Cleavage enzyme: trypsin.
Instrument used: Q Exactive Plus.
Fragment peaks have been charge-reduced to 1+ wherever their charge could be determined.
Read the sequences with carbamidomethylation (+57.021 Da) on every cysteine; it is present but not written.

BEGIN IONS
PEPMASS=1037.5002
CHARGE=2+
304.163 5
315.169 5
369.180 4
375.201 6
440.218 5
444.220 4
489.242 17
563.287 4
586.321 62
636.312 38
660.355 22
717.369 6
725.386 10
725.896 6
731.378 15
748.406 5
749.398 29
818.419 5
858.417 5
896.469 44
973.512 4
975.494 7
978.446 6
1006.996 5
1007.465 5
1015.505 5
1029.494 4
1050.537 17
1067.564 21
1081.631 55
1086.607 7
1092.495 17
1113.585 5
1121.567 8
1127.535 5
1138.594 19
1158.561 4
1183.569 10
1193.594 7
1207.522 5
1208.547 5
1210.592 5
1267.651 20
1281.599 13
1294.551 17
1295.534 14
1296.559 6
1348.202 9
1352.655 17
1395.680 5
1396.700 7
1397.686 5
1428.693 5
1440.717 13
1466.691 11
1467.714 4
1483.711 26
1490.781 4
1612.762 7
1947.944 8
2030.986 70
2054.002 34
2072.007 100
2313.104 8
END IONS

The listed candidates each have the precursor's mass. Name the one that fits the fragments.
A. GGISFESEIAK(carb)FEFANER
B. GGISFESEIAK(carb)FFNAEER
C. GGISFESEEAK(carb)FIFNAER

GGISFESEEAK(carb)FIFNAER, listed as C. The number of matched b and y ions is 8 for A, 6 for B and 13 for C.

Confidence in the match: 90%
Marked peaks: 304.163 y2, 315.169 b4, 375.201 y3, 444.220 b5-H2O, 489.242 y4, 636.312 y5, 731.378 y6-H2O, 749.398 y6, 896.469 y7, 1050.537 y8-NH3, 1067.564 y8, 1121.567 y9-NH3, 1138.594 y9, 1267.651 y10, 1396.700 y11, 1466.691 y12-NH3, 1483.711 y12, 1612.762 y13